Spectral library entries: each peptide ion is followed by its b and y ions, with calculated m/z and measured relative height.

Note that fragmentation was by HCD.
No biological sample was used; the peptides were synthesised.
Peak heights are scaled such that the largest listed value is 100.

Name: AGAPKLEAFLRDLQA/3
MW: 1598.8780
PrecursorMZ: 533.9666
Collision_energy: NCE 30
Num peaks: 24
129.066 28 b2
200.103 31 b3
218.114 5 y2
297.156 2 b4
334.192 4 b7 2+
425.251 4 b5
538.335 10 b6
577.838 7 b11 2+
602.326 14 y5
635.351 73 b12 2+
667.377 25 b7
691.893 100 b13 2+
700.898 80 y12 2+
715.410 19 y6
736.417 2 y13 2+
738.414 40 b8
755.922 53 b14 2+
764.928 7 y14 2+
862.478 11 y7
885.483 13 b9
933.515 5 y8
1062.558 4 y9
1175.642 4 y10
1269.695 2 b12

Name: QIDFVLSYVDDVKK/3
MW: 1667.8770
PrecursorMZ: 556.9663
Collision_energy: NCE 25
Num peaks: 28
147.113 9 y1
242.150 8 b2
245.155 3 y4 2+
275.208 7 y2
302.669 2 y5 2+
352.203 12 y6 2+
357.177 2 b3
374.276 7 y3
433.735 24 y7 2+
477.251 58 y8 2+
489.303 8 y4
504.245 7 b4
533.793 95 y9 2+
583.327 81 y10 2+
603.314 20 b5
604.330 48 y5
656.861 37 y11 2+
703.398 51 y6
714.374 100 y12 2+
716.398 6 b6
761.893 2 b13 2+
770.917 7 y13 2+
803.430 4 b7
866.462 32 y7
953.494 59 y8
966.493 2 b8
1066.578 19 y9
1165.646 2 y10

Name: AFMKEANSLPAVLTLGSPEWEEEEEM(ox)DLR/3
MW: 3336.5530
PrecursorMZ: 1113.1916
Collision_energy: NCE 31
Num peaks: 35
175.119 22 y1
219.113 15 b2
288.203 97 y2
350.153 5 b3
403.230 9 y3
440.205 5 b8 2+
496.747 11 b9 2+
545.273 22 b10 2+
550.265 13 y4
580.792 30 b11 2+
607.291 13 b5
630.326 22 b12 2+
678.328 17 b6
679.308 20 y5
686.868 6 b13 2+
737.392 11 b14 2+
792.371 10 b7
804.330 25 y12 2+
808.351 17 y6
847.846 6 y13 2+
879.403 21 b8
937.393 21 y7
992.487 100 b9
1066.436 26 y8
1089.540 4 b10
1160.577 37 b11
1195.478 29 y9
1259.645 24 b12
1372.729 5 b13
1381.558 22 y10
1510.600 6 y11
1607.653 49 y12
1694.685 10 y13
1751.707 23 y14
1864.791 4 y15

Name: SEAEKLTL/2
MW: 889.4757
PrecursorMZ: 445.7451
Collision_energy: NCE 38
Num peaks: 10
132.102 46 y1
217.082 100 b2
233.150 28 y2
288.119 18 b3
346.234 3 y3
417.162 6 b4
474.329 22 y4
603.371 9 y5
658.341 9 b6
674.408 9 y6

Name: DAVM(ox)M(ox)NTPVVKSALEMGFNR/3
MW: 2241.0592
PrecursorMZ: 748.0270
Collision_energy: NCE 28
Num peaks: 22
175.119 30 y1
187.071 49 b2
286.140 47 b3
433.175 23 b4
493.252 35 y4
576.795 56 y10 2+
580.211 7 b5
624.292 53 y5
626.329 26 y11 2+
653.312 53 b12 2+
724.390 100 y13 2+
753.335 51 y6
774.914 33 y14 2+
795.301 16 b7
831.935 58 y15 2+
866.419 72 y7
905.453 84 y16 2+
937.456 26 y8
978.971 91 y17 2+
1024.488 49 y9
1028.505 14 y18 2+
1152.583 12 y10

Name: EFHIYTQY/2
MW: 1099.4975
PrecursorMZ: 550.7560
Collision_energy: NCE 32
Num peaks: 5
182.081 100 y1
414.177 97 b3
527.261 54 b4
690.325 31 b5
791.372 18 b6

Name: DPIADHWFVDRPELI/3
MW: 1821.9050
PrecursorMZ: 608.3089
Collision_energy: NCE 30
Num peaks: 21
132.102 40 y1
213.087 70 b2
245.186 11 y2
326.171 32 b3
397.208 13 b4
418.190 7 b7 2+
471.281 11 y4
627.382 15 y5
649.294 22 b6
656.346 31 y10 2+
713.859 16 y11 2+
742.409 49 y6
749.378 100 y12 2+
789.870 33 b13 2+
805.920 92 y13 2+
835.373 10 b7
841.478 57 y7
846.412 16 b14 2+
854.446 8 y14 2+
988.546 72 y8
1174.625 36 y9

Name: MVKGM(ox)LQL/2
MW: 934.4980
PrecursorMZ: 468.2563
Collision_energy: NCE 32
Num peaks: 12
132.102 91 y1
231.116 53 b2
260.160 25 y2
282.138 37 b5 2+
338.680 33 b6 2+
359.211 8 b3
402.709 8 b7 2+
416.233 19 b4
563.268 100 b5
676.352 79 b6
705.396 67 y6
804.465 29 y7

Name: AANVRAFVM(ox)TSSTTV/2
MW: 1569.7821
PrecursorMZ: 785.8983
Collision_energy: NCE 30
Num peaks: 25
118.086 7 y1
143.081 12 b2
219.134 100 y2
257.124 15 b3
320.182 21 y3
356.193 11 b4
407.214 6 y4
415.238 8 b8 2+
488.755 72 b9 2+
494.246 6 y5
512.294 29 b5
539.279 37 b10 2+
582.795 14 b11 2+
583.331 21 b6
595.293 18 y6
608.306 16 y11 2+
730.399 51 b7
742.329 8 y7
829.468 97 b8
976.503 76 b9
1077.551 42 b10
1164.583 69 b11
1215.604 7 y11
1251.615 60 b12
1352.663 29 b13

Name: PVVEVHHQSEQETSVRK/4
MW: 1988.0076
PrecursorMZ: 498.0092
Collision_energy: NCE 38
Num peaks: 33
147.113 9 y1
197.128 76 b2
245.161 9 y4 2+
295.685 13 y5 2+
296.197 22 b3
303.214 13 y2
326.173 2 y8 3+
381.524 6 b10 3+
399.716 7 b7 2+
402.282 27 y3
425.239 25 b4
463.746 11 b8 2+
489.243 4 y12 3+
489.314 90 y4
507.262 11 b9 2+
524.308 7 b5
532.273 2 y9 2+
571.783 10 b10 2+
590.362 100 y5
635.812 8 b11 2+
661.367 13 b6
664.831 14 y11 2+
719.405 40 y6
733.361 8 y12 2+
782.895 3 y13 2+
798.426 7 b7
847.463 17 y7
896.950 3 y15 2+
926.484 2 b8
976.506 2 y8
1063.538 15 y9
1191.596 8 y10
1328.655 6 y11

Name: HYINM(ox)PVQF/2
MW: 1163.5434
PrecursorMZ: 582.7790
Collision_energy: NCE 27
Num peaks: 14
166.086 18 y1
294.145 28 y2
301.130 5 b2
338.150 45 b5 2+
386.676 9 b6 2+
414.214 6 b3
436.210 18 b7 2+
490.266 8 y4
500.239 3 b8 2+
528.257 13 b4
675.292 100 b5
772.345 2 b6
871.413 55 b7
999.472 13 b8

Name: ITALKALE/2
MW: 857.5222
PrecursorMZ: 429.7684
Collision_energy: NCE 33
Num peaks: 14
148.060 37 y1
215.139 65 b2
261.145 15 y2
286.176 34 b3
322.703 2 y6 2+
332.182 5 y3
399.260 2 b4
460.277 100 y4
527.355 5 b5
573.361 57 y5
598.392 70 b6
644.398 88 y6
711.476 3 b7
745.445 79 y7

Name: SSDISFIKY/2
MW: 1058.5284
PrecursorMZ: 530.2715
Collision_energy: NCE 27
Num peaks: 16
175.071 36 b2
182.081 27 y1
290.098 63 b3
310.176 55 y2
403.182 15 b4
423.260 13 y3
439.735 1 b8 2+
486.755 3 y8 2+
490.214 7 b5
570.329 18 y4
637.283 13 b6
657.361 100 y5
750.367 13 b7
770.445 30 y6
885.472 83 y7
972.504 11 y8